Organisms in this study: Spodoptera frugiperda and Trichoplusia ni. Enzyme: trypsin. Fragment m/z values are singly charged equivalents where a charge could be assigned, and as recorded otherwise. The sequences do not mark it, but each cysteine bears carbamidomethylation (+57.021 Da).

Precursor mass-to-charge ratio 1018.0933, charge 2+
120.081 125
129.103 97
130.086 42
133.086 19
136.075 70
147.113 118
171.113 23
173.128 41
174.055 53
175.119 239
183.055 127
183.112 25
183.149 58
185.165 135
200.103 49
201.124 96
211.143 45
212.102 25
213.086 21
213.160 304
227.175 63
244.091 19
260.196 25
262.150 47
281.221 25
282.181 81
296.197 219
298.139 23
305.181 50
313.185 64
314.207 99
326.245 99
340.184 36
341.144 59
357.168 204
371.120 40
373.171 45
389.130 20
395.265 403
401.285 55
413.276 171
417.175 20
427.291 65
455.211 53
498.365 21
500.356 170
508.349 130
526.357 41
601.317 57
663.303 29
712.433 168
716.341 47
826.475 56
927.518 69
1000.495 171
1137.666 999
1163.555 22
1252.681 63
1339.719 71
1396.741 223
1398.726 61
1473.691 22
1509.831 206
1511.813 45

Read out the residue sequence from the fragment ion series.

Precursor: m/z 1018.0933; charge: 2+; neutral mass: 2034.172 Da.

y ions: C-terminus first, starting mass water plus a proton (19.018):
y1 175.119: +156.101 = R
y3 401.285: +226.166 = a gap consistent with L/I + L/I
y4 500.356: +99.071 = V
y6 712.433: +212.077 = a gap consistent with D + P
y7 826.475: +114.042 = N
y8 927.518: +101.043 = T
y10 1137.666: +210.148 = a gap consistent with L/I + P
y11 1252.681: +115.015 = D
y12 1339.719: +87.038 = S
y13 1396.741: +57.022 = G
y14 1509.831: +113.090 = L/I
Last y -> MH+ (whole peptide): 525.35 = unidentified residues

b ladder, starting at 1.007 for a proton, read from the N-terminus:
b2 213.160: +212.153 = a gap consistent with L/I + V
b3 326.245: +113.085 = L/I
b4 413.276: +87.031 = S
b5 526.357: +113.081 = L/I

The steps fix [212.153]LSLLGSD[210.148]TN[212.077]V[226.166]R, where a mass stands for residues that they leave open. L = Leu or Ile.

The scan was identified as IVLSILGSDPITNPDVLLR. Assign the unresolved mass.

Gap 212.153 -> IV (212.152)
Gap 210.148 -> PI (210.137)
Gap 212.077 -> PD (212.080)
Gap 226.166 -> LL (226.168)
Peptide mass: 2034.172 Da (calculated).

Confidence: 99%
Annotated peaks: y10+ = 1137.666; b4-H2O+ = 395.265; b2+ = 213.160; y1+ = 175.119; y13+ = 1396.741; int(LSI-H2O) = 296.197; y14+ = 1509.831; b4+ = 413.276; y4+ = 500.356; y6+ = 712.433; a2+ = 185.165; b5-H2O+ = 508.349; b3+ = 326.245; int(LSI) = 314.207; int(LS) = 201.124; y12+ = 1339.719; y8+ = 927.518; int(LSIL) = 427.291; int(IL) = 227.175; y11+ = 1252.681; int(PI-CO) = 183.149; y7+ = 826.475; y3+ = 401.285; int(LGSD) = 373.171; int(PI) = 211.143; b5+ = 526.357; int(LS-CO) = 173.128; int(LS-H2O) = 183.112; int(NP) = 212.102; int(LG) = 171.113; a5+ = 498.365; int(DP) = 213.086